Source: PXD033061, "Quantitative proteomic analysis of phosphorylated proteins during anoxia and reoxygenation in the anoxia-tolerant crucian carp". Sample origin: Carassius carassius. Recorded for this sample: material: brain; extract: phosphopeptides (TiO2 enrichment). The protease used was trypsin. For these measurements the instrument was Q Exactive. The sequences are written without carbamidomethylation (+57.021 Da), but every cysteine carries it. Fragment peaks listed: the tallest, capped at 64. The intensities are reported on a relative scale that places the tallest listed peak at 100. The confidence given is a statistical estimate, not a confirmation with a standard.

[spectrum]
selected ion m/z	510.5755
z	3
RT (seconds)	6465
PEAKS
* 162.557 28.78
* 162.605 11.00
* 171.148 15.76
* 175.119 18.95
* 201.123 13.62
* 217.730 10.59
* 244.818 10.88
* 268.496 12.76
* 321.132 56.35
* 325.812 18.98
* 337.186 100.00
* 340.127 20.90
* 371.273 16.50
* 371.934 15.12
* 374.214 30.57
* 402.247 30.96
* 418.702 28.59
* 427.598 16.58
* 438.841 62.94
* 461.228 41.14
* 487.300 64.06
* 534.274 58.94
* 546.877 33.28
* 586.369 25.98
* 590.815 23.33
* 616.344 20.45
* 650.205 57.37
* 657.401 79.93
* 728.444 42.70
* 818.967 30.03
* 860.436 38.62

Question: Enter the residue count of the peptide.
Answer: It has 14 residues.

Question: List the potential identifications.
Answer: [Gln->pyro-Glu]-QAS[Phospho]LDSHAAALLNR
Estimated confidence: 85%
Alternative assignments: [Gln->pyro-Glu]-QASLDS[Phospho]HAAALLNR (confidence 10%)
The fragments leave the site open.

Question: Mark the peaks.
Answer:
* 175.119 = y1
* 402.247 = y3
* 586.369 = y5
* 657.401 = y6
* 728.444 = y7
* 534.274 = y10++
* 590.815 = y11++
* 340.127 = internal DSH

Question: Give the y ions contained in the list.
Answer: y1, y3, y5, y6, y7, y10 and y11.